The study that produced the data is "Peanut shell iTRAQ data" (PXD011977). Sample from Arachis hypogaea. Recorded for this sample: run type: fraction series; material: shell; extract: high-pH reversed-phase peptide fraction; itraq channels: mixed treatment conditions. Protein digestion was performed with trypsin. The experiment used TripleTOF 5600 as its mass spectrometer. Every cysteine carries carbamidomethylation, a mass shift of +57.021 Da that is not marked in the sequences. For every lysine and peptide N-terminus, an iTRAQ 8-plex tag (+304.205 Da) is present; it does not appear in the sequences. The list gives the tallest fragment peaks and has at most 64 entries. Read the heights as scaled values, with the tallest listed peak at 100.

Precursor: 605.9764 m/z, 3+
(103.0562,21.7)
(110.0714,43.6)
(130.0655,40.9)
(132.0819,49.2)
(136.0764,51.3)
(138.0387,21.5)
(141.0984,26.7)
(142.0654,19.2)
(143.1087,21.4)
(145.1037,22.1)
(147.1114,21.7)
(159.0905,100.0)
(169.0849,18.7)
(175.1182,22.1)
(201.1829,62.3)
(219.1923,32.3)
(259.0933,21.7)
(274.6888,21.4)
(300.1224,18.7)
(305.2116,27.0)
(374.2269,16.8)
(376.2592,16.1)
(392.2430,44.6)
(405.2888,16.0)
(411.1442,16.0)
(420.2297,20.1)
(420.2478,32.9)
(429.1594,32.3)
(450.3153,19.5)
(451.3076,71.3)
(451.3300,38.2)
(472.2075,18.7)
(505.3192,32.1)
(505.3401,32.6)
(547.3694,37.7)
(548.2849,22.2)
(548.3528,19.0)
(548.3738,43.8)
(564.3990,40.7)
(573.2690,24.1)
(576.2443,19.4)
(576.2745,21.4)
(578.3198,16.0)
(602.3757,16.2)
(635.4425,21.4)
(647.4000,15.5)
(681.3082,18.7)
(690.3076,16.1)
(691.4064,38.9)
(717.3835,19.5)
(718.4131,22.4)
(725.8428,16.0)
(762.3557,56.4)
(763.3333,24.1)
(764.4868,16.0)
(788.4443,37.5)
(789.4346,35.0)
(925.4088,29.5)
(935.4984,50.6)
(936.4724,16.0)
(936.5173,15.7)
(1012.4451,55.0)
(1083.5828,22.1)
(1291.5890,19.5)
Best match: SIWISYWSQADR, 99%
Mods: only the fixed ones
Formula: C77[13C]7H122N21[15N]O23
Calculated mass: 1814.9258 Da
Bond coverage: 8 of 11
Protein's organism: Arachis hypogaea
Matched peaks:
- 159.0905: imm(W)
- 762.3557: y6
- 1012.4451: y8
- 136.0764: imm(Y)
- 392.2430: b1
- 691.4064: b3
- 505.3192: b2
- 925.4088: y7
- 305.2116: cleaved tag
- 175.1182: y1
- 576.2745: y5
- 472.2075: y4-17